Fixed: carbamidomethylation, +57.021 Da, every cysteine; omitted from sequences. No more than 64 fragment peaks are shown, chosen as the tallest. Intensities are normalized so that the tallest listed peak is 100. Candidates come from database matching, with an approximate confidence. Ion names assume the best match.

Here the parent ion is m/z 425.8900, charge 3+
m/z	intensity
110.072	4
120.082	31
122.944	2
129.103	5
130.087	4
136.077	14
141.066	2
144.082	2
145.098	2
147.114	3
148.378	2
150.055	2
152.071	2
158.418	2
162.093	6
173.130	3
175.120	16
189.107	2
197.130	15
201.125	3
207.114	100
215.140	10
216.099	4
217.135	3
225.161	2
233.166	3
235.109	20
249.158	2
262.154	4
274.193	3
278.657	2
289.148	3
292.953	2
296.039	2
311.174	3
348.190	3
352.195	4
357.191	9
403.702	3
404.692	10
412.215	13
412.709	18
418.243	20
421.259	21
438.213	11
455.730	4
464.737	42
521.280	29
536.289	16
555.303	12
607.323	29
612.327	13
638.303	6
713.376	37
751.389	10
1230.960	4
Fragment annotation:
175.120  y1
262.154  y2
418.243  y4
555.303  y5
612.327  y6
713.376  y7
357.191  y7^2
464.737  y9^2
521.280  y10^2
235.109  b2
348.190  b3
412.215  y8-H2O^2
412.709  y8-NH3^2
455.730  y9-H2O^2
207.114  a2
173.130  internal-LS-CO
201.125  internal-LS
216.099  internal-SQ
110.072  imm H
120.082  imm F
ID: SFLSQTGHGVSR
Match confidence: near certain
Modifications: none | Theoretical neutral mass: 1274.6367 Da | Mass error: +8.9 ppm | Cleavages seen: 8 of 11 | Taxon: Homo sapiens | Observed mass: 1274.648 Da | Stretches of unproven order: S1-F2, S4-Q5, G9-V10

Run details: Sample origin: Homo sapiens. Dissociation method: HCD.